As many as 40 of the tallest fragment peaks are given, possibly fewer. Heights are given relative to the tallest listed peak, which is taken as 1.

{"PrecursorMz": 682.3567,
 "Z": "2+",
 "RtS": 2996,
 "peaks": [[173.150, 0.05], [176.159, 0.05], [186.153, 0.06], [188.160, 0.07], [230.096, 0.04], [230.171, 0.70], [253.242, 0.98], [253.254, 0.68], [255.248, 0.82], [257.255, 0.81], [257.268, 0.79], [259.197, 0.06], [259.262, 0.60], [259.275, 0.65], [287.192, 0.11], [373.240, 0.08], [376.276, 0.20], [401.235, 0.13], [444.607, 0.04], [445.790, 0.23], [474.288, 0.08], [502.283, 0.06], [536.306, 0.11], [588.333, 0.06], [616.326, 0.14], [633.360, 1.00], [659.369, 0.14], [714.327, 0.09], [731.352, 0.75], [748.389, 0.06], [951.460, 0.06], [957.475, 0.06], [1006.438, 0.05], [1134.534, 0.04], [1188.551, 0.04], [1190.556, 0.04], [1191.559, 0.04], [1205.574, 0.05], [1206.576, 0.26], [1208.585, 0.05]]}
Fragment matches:
- y1 +K[TMT6plex], 376.276
- y2 +C[Carbamidomethyl], 536.306
- y3 +P, 633.360
- y4 +D, 748.389
- b1 +[TMT6plex]-G, 287.192
- b2 +N, 401.235
- b3 +T, 502.283
- b4 +N, 616.326
- b5 +D, 731.352
- b5-NH3, 714.327
- a1, 259.197
- a2, 373.240
- a3, 474.288
- a4, 588.333
- tag ion, 230.171
Matches:
1) [TMT6plex]-GNTNDPC[Carbamidomethyl]K[TMT6plex] | almost certain
PTMs: a TMT 6/10/11-plex tag on the N-terminus, carbamidomethylation on C7 and a TMT 6/10/11-plex tag on K8
Chemical formula: C50[13C]8H96N14[15N]2O19S
Calculated mass: 1362.6967 Da
Precursor error: +1.5 ppm
Cleavages seen: 7 of 7
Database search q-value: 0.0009
Protein: TRIAP1/MDM35 family protein (MGAL_10B011746, A0A8B6HLB6)
Taxon: Mytilus galloprovincialis
Observed mass: 1362.699 Da
Order taken from the database: none

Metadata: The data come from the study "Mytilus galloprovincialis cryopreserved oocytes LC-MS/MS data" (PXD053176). Origin (species): Mytilus galloprovincialis. The sample: material: oocytes; multiplexed conditions: seawater control, DMSO 1.5 M, ethylene glycol 1.5 M, each cryoprotectant with flash freezing or monitored slow freezing; fraction: 3. Proteins were proteolysed with trypsin. The spectra were recorded on LTQ Orbitrap Elite.